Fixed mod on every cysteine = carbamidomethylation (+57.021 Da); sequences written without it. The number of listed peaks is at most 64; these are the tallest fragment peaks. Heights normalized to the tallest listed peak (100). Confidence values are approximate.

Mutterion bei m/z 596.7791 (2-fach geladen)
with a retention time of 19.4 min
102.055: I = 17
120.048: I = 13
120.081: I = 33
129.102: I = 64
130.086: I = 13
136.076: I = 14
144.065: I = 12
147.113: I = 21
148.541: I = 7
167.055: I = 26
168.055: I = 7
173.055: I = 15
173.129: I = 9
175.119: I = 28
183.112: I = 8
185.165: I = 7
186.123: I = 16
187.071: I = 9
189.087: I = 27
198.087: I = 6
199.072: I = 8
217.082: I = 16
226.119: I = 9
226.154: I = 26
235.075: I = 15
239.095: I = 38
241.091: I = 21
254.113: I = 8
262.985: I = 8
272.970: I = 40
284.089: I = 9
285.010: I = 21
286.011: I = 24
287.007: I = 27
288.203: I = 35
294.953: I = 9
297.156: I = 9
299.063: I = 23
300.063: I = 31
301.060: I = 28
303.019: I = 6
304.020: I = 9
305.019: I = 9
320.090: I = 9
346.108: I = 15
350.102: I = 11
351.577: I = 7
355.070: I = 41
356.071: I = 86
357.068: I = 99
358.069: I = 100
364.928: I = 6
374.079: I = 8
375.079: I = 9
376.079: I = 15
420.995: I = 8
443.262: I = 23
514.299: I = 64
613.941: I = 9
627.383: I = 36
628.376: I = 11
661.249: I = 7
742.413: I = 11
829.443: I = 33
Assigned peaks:
  175.119 y1
  288.203 y2
  514.299 y4
  627.383 y5
  742.413 y6
  829.443 y7
  217.082 b2
  199.072 b2-H2O
  346.108 b3-H2O
  661.249 b6-H2O
  189.087 a2
  350.102 M[+15.9949]SD internal
  102.055 imm E
Likeliest peptide: DTM[+15.9949]SDLPEIR (almost certain)
Chemical formula: C48H81N13O20S
Theoretical neutral mass: 1191.5442 Da
Precursor error: -0.4 ppm
Bonds covered: 7 of 9
Measured neutral mass: 1191.544 Da

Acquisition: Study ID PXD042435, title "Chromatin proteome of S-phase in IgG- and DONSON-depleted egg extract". This sample is of Xenopus laevis origin. The sample: material: egg extract replicating chromatin; fraction: band 04. Enzyme used for proteolysis: trypsin. Acquisition instrument: Orbitrap Fusion Lumos.